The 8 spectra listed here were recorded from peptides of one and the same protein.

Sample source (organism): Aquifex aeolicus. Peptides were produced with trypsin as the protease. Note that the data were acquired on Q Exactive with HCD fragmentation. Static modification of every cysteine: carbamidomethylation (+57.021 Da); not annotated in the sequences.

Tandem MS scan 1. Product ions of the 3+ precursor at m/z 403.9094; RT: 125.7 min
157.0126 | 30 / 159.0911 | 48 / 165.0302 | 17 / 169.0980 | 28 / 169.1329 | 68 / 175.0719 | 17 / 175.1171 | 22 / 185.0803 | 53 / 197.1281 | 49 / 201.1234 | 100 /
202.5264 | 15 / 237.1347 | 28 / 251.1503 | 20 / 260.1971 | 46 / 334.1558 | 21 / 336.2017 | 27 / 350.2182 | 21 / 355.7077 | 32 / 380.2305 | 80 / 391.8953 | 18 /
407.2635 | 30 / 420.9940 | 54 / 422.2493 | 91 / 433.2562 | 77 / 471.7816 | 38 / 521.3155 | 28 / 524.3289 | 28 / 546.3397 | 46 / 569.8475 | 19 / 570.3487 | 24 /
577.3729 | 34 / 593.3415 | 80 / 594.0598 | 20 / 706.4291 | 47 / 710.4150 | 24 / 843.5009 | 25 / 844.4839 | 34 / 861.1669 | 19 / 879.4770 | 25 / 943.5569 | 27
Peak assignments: 159.09 is imm. W | 169.10 is b2 | 260.20 is y2 | 336.20 is int VVH | 350.22 is int VHI | 380.23 is y9^3+ | 407.26 is y3 | 422.25 is y6^2+ | 433.26 is int PVVH | 471.78 is y7^2+ | 521.32 is y8^2+ | 546.34 is int PVVHI | 569.85 is y9^2+ | 570.35 is y9^2+ iso1 | 593.34 is y4 | 706.43 is y5 | 843.50 is y6
Best candidate: APVVHIWFLK
Conf.: 0.99

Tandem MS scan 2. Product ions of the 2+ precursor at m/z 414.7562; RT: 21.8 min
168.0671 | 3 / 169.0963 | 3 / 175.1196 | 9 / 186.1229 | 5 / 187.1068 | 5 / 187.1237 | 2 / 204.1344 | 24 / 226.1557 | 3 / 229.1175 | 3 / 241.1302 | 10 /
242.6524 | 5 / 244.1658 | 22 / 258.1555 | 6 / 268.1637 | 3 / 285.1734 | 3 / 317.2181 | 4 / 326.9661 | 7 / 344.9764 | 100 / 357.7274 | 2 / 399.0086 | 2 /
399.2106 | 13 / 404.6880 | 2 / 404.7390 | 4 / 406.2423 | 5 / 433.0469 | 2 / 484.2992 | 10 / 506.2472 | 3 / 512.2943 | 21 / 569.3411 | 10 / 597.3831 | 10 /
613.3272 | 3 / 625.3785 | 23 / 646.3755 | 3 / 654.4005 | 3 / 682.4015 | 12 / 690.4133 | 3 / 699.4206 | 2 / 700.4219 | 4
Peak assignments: 186.12 is y2-H2O | 187.11 is y2-NH3 | 204.13 is y2 | 317.22 is y3 | 399.21 is b3 | 406.24 is parent-NH3^2+ | 484.30 is a4 | 512.29 is b4 | 597.38 is a5 | 625.38 is b5 | 654.40 is a6 | 682.40 is b6
Best candidate: RQNLLGK
Conf.: 0.90

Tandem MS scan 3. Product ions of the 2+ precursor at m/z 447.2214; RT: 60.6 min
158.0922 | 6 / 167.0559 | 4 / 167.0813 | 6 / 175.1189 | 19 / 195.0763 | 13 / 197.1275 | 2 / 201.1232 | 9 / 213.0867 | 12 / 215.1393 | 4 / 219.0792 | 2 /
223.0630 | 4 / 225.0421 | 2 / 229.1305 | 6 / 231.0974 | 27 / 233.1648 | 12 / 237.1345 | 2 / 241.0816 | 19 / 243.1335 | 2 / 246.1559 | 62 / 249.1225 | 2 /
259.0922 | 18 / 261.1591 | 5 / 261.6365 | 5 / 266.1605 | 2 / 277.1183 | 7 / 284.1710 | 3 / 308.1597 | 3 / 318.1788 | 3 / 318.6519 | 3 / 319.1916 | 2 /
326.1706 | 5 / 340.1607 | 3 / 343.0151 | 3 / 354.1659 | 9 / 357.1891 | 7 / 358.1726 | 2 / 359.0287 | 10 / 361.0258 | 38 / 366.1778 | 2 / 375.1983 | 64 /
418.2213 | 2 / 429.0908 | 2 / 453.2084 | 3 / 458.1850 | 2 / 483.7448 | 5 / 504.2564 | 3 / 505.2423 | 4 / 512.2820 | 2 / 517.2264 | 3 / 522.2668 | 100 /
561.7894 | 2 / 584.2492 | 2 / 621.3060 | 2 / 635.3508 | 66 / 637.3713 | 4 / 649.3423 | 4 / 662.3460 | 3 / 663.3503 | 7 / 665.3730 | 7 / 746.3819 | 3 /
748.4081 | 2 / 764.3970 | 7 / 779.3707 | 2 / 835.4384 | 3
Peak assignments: 158.09 is y1-NH3 | 175.12 is y1 | 215.14 is int EL-CO | 229.13 is y2-NH3 | 231.10 is a2 | 233.16 is int LF-CO | 241.08 is b2-H2O | 243.13 is int EL | 246.16 is y2 | 249.12 is int FE-CO | 259.09 is b2 | 261.16 is int LF | 261.64 is y4^2+ | 277.12 is int FE | 318.18 is y5^2+ | 354.17 is b3-H2O | 357.19 is y3-H2O | 358.17 is y3-NH3 | 375.20 is y3 | 504.26 is y4-H2O | 505.24 is y4-NH3 | 522.27 is y4 | 635.35 is y5 | 746.38 is y6-H2O | 764.40 is y6
Best candidate: EELFEAR
Conf.: 0.99

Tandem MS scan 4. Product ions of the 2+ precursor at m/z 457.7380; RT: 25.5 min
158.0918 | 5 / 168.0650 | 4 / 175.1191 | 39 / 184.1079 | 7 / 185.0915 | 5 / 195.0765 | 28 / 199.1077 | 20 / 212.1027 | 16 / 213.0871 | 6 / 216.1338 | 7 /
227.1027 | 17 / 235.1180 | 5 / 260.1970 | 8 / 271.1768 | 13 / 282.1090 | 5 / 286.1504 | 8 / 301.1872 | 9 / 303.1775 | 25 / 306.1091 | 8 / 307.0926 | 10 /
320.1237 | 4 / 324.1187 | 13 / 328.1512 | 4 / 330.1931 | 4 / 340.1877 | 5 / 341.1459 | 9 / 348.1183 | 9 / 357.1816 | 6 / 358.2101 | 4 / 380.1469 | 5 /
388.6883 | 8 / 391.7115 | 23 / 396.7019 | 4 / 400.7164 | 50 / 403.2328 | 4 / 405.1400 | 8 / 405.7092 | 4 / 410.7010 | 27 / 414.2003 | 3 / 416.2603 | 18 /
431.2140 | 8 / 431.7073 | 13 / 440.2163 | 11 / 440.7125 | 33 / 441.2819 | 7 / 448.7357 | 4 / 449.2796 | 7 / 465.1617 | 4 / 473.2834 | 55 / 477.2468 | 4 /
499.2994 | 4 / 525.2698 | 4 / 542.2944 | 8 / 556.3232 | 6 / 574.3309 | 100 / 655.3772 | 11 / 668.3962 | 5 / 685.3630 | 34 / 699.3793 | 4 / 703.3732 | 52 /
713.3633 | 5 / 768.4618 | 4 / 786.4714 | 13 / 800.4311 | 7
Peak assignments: 158.09 is y1-NH3 | 175.12 is y1 | 184.11 is a2 | 195.08 is b2-NH3 | 199.11 is int PE-CO | 212.10 is b2 | 227.10 is int PE | 286.15 is y2-NH3 | 303.18 is y2 | 324.12 is b3-NH3 | 328.15 is int PET | 341.15 is b3 | 391.71 is y7-H2O^2+ | 400.72 is y7^2+ | 416.26 is y3 | 448.74 is parent-H2O^2+ | 473.28 is y4 | 556.32 is y5-H2O | 574.33 is y5 | 685.36 is y6-H2O | 703.37 is y6 | 800.43 is y7
Best candidate: NPETGLQR
Conf.: 0.99

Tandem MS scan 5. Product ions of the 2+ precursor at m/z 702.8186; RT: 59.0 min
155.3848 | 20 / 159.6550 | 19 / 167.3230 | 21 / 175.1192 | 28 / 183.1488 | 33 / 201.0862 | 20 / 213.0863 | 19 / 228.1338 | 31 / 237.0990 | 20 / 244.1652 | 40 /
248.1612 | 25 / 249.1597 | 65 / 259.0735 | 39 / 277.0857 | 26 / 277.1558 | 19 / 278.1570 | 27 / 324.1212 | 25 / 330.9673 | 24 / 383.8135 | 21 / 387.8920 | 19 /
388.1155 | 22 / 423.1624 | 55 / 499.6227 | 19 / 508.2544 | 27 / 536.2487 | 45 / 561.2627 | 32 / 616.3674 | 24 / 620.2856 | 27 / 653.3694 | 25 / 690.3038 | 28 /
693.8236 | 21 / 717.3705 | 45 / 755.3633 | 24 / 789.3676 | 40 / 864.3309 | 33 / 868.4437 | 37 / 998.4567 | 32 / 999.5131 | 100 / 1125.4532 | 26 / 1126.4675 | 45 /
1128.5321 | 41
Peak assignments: 175.12 is y1 | 213.09 is b2-CH4SO | 259.07 is b2-H2O | 277.09 is b2 | 388.12 is b3-H2O | 561.26 is y5 | 690.30 is y6 | 693.82 is parent-H2O^2+ | 789.37 is y7 | 999.51 is y9
Best candidate: EM[+15.9949]EPIVEAGEER
Conf.: 0.99

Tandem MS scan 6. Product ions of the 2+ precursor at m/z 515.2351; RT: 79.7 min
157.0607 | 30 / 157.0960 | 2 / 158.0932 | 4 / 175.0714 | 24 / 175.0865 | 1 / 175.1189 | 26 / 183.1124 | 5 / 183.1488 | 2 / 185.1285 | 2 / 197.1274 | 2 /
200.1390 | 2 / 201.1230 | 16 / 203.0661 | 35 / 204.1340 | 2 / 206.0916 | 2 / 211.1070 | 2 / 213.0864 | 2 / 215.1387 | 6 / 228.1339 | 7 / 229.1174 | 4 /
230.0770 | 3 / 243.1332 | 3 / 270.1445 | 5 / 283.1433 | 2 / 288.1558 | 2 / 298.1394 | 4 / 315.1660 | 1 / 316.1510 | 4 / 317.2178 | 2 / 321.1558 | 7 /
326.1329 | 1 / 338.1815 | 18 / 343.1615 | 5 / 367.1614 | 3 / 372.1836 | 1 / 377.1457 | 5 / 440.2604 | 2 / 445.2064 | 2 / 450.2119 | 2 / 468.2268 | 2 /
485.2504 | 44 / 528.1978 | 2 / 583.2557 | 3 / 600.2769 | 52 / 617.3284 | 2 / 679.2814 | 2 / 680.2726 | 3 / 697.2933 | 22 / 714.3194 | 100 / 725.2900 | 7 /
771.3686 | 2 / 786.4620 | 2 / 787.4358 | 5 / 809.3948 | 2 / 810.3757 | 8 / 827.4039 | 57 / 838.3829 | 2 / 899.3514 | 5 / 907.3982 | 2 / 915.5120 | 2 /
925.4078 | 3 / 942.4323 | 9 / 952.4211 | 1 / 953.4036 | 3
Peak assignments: 158.09 is y1-NH3 | 175.07 is a2 | 175.12 is y1 | 200.14 is int LN-CO | 201.12 is int DL-CO | 203.07 is b2 | 228.13 is int LN | 229.12 is int DL | 230.08 is int ND | 288.16 is a3 | 298.14 is b3-H2O | 316.15 is b3 | 321.16 is y2-NH3 | 338.18 is y2 | 343.16 is int DLN | 377.15 is int NDF | 468.23 is y3-NH3 | 485.25 is y3 | 528.20 is b5-NH3 | 583.26 is y4-NH3 | 600.28 is y4 | 697.29 is y5-NH3 | 714.32 is y5 | 809.39 is y6-H2O | 810.38 is y6-NH3 | 827.40 is y6 | 925.41 is y7-NH3 | 942.43 is y7
Best candidate: SDLNDFYR
Conf.: 0.99

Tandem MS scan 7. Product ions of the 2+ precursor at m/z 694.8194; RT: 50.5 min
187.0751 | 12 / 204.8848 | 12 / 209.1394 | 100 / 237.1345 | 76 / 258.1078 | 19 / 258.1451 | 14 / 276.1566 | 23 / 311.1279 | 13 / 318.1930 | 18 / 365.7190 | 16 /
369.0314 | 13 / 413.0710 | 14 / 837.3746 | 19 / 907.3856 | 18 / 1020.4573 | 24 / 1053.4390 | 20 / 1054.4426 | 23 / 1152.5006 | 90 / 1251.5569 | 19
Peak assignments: 209.14 is a2 | 237.13 is b2 | 258.15 is y2-H2O | 276.16 is y2 | 318.19 is b3-H2O | 837.37 is b7 | 1053.44 is y8 | 1054.44 is y8 iso1 | 1152.50 is y9 | 1251.56 is y10
Best candidate: HVVNEEEFEEK
Conf.: 0.99

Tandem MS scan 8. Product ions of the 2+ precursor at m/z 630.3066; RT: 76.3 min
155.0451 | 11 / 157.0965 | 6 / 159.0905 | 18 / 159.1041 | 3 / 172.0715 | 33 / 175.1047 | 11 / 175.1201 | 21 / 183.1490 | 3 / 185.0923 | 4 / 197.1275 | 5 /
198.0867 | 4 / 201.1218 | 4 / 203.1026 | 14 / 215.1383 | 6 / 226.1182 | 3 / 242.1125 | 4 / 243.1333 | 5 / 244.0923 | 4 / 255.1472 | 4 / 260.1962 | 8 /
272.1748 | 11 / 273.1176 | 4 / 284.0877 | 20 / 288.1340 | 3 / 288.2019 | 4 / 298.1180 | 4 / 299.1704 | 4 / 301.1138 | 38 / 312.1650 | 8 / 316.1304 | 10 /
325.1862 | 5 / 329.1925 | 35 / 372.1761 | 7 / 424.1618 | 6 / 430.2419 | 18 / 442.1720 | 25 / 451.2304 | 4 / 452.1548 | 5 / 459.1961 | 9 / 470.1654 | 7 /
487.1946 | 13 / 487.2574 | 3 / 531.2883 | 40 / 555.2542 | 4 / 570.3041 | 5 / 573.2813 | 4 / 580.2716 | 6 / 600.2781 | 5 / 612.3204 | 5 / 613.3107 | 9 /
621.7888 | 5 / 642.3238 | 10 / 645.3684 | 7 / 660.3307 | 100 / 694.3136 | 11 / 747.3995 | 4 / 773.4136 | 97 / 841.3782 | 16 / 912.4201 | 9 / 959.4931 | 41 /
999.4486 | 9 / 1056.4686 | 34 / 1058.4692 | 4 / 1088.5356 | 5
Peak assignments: 155.05 is b2-NH3 | 159.09 is imm. W | 172.07 is b2 | 175.12 is y1 | 185.09 is int TT-H2O | 203.10 is int TT | 215.14 is int IE-CO | 243.13 is int IE | 244.09 is int NE | 273.12 is a3 | 284.09 is b3-NH3 | 288.13 is int EW-CO | 298.12 is int EW-H2O | 301.11 is b3 | 312.17 is y3-NH3 | 316.13 is int EW | 329.19 is y3 | 430.24 is y4 | 459.20 is a4 | 470.17 is b4-NH3 | 487.19 is b4 | 531.29 is y5 | 600.28 is b5 | 621.79 is parent-NH3^2+ | 642.32 is y6-H2O | 660.33 is y6 | 773.41 is y7 | 959.49 is y8 | 1088.54 is y9
Best candidate: GNEWIETTPGR
Conf.: 0.99

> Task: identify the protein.
DNA-directed RNA polymerase subunit beta' (rpoC, O67763).